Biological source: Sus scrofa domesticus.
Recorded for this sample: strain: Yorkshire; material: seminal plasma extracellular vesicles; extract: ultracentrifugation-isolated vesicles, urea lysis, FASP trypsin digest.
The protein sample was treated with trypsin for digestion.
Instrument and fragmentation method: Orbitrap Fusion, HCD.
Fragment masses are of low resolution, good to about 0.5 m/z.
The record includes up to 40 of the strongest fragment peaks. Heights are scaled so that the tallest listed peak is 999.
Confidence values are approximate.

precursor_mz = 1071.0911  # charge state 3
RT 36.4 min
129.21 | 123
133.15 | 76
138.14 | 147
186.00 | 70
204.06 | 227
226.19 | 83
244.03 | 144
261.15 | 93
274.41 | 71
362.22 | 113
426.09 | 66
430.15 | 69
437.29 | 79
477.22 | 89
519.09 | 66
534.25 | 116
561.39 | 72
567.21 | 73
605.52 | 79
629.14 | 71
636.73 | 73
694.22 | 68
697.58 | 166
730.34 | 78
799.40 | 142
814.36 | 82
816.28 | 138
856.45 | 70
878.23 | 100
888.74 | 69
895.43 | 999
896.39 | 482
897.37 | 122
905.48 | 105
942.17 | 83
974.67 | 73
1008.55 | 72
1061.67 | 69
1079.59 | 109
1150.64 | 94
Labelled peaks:
mz,ion
261.15,y2 +NK
362.22,y3 +T
477.22,y4 +D
895.43,y8
1008.55,y9 +I
1079.59,y10 +A
1150.64,y11 +A
534.25,b4
694.22,b5 +C[Carbamidomethyl]
129.21,y1-H2O
1061.67,y10-H2O
896.39,y8 iso1
Best hit: DC[Carbamidomethyl]EEC[Carbamidomethyl]TC[Carbamidomethyl]GQDAISC[Carbamidomethyl]C[Carbamidomethyl]NTAAIPTGYDTNK
Confidence: 0.85
Modifications: carbamidomethylation on C2, carbamidomethylation on C5, carbamidomethylation on C7, carbamidomethylation on C14 and carbamidomethylation on C15 | Error: +6.5 ppm | Matched intensity: 47% | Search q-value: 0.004 | Order not fixed by the main ion series: D1-E4, T6-T17, P21-Y24, N27-K28